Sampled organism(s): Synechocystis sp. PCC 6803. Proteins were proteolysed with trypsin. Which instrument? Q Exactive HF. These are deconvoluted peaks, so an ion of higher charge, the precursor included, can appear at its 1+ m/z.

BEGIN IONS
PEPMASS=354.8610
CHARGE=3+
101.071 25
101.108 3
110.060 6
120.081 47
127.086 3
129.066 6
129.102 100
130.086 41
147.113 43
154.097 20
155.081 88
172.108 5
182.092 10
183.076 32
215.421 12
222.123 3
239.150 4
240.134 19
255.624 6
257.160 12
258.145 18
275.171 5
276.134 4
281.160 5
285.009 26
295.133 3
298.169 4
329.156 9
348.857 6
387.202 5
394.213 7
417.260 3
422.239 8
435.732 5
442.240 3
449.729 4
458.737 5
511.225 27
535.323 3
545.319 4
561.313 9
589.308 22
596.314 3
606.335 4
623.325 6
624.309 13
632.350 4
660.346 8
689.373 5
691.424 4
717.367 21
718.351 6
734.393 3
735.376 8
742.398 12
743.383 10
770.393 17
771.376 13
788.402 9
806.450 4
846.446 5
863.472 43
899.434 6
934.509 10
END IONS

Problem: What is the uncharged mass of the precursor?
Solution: M = (m/z − 1.00728) × 3 = 1061.561 Da.

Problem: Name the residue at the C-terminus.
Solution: It is lysine (K).

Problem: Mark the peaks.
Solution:
147.113 → y1
275.171 → y2
422.239 → y3
535.323 → y4
691.424 → y5
806.450 → y6
863.472 → y7
934.509 → y8
788.402 → b7
458.737 → b8++
129.102 → y1-H2O
130.086 → y1-NH3
257.160 → y2-H2O
258.145 → y2-NH3
846.446 → y7-NH3
182.092 → b2-H2O
183.076 → b2-NH3
511.225 → b5-NH3
255.624 → b5-H2O++
623.325 → b6-H2O
624.309 → b6-NH3
770.393 → b7-H2O
771.376 → b7-NH3
899.434 → b8-NH3
449.729 → b8-H2O++
101.071 → a1
172.108 → a2
348.857 → p-H2O+++
129.066 → int. AG
276.134 → int. FQ
329.156 → int. GDR
417.260 → int. RLF
442.240 → int. GDRL
545.319 → int. RLFQ
101.108 → Imm-K
120.081 → Imm-F

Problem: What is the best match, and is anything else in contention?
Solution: QAGDRLFQK
Confidence in the match: 99%

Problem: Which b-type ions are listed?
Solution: b7 and b8.